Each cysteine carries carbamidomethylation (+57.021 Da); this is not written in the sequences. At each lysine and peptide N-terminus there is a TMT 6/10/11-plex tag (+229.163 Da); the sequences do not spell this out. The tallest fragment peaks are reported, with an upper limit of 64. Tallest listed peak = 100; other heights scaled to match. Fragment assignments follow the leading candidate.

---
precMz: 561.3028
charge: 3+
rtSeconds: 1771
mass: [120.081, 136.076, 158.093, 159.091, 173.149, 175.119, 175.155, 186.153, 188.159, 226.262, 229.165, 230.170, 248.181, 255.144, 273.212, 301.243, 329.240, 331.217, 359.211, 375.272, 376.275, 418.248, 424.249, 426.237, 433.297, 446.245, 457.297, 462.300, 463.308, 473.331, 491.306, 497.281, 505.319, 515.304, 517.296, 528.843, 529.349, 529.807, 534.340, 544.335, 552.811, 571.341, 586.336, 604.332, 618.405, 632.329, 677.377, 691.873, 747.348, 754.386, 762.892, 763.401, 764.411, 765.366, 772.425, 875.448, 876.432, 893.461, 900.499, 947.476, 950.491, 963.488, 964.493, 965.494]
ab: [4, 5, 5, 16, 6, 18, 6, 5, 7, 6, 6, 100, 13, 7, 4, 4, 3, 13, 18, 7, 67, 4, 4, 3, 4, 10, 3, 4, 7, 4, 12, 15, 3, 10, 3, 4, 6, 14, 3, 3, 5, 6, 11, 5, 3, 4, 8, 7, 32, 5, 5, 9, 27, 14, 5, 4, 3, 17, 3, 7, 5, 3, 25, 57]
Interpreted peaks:
y1-NH3	158.093
W immonium	159.091
y1	175.119
whole tag	230.170
y2-NH3	255.144
a1	301.243
b1	329.240
y5	497.281
b3	515.304
b4	586.336
b12++	754.386
y7-H2O	764.411
b5	772.425
y8-NH3	893.461
Possible identities: {"VGEAWQERPGAPR": "near certain"}
Elemental formula: C71[13C]4H117N22[15N]O21
Error: -2.0 ppm
Share of listed intensity explained: 34%
Cleavages seen: 6 of 12
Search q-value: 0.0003
Protein match: Zinc finger protein 185 (ZNF185, O15231)
Position in protein: 417-429
Taxon: Homo sapiens
Neutral mass: 1680.887 Da

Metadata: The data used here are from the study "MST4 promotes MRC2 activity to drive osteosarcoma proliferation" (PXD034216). Taxon: Homo sapiens. The sample: strain: SaOS-2; material: osteosarcoma cells; tmt mix: MST4 overexpression and empty vector control, three replicates each. Proteins were subjected to digestion with trypsin. Instrument: Orbitrap Fusion; fragmentation: HCD.